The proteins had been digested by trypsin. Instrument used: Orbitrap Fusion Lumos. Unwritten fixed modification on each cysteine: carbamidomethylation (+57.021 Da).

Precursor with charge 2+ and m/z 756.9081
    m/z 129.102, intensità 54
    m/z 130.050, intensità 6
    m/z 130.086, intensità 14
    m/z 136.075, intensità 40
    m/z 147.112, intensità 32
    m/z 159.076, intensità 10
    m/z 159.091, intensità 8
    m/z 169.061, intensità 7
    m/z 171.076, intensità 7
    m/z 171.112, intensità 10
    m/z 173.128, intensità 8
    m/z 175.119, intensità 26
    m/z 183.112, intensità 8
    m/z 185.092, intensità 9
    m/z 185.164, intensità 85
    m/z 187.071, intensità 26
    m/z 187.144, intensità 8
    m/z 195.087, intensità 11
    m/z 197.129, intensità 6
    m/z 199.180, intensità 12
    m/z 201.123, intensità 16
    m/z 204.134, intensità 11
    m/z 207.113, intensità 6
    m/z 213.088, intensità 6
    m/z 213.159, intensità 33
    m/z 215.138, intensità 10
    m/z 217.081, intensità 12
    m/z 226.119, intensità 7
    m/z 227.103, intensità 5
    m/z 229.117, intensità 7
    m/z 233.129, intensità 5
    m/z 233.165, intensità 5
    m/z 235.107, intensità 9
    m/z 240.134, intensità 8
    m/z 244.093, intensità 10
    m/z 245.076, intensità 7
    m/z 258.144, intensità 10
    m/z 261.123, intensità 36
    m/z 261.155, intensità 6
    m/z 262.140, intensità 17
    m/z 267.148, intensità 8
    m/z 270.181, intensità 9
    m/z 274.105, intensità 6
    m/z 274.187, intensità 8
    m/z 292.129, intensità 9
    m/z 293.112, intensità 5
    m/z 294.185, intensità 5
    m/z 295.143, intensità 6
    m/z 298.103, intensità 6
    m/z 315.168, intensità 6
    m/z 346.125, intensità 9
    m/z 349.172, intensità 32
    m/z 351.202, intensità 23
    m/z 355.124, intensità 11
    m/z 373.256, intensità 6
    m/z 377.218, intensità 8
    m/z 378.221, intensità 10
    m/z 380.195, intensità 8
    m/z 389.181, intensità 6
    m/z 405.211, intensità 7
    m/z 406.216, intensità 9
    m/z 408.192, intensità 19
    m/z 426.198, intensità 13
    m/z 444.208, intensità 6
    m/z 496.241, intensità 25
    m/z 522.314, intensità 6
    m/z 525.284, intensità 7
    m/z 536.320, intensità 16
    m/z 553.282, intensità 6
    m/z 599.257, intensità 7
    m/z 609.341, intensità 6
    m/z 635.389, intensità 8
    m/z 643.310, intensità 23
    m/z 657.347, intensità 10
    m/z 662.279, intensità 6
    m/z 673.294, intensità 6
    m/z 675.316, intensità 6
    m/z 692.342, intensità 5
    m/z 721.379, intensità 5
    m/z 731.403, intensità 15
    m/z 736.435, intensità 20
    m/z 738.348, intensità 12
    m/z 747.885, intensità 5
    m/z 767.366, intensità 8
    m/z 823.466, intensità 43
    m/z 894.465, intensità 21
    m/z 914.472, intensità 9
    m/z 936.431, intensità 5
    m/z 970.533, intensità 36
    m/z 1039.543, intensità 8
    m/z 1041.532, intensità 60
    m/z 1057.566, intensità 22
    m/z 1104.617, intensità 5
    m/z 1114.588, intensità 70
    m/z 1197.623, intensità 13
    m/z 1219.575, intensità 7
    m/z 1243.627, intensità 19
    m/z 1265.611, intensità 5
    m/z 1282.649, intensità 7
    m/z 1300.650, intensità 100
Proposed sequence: VLGEGSFSTVYVVR, 0.99
PTMs: none
Elemental formula: C69H109N17O21
Calculated mass: 1511.7984 Da
Precursor error: +2.1 ppm
Intensity explained: 39%
Bonds covered: 12 of 13
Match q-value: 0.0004
Peak labels: 1300.65 -> y12 | 185.16 -> a2 | 1114.59 -> y10 | 823.47 -> y7 | 136.08 -> Y immonium | 970.53 -> y8 | 213.16 -> b2 | 175.12 -> y1 | 1057.57 -> y9 | 736.44 -> y6 | 1243.63 -> y11 | 536.32 -> y4 | 244.09 -> internal-GEG | 292.13 -> internal-GSF | 270.18 -> b3 | 635.39 -> y5 | 274.19 -> y2 | 1282.65 -> y12-H2O | 373.26 -> y3 | 274.11 -> internal-EGS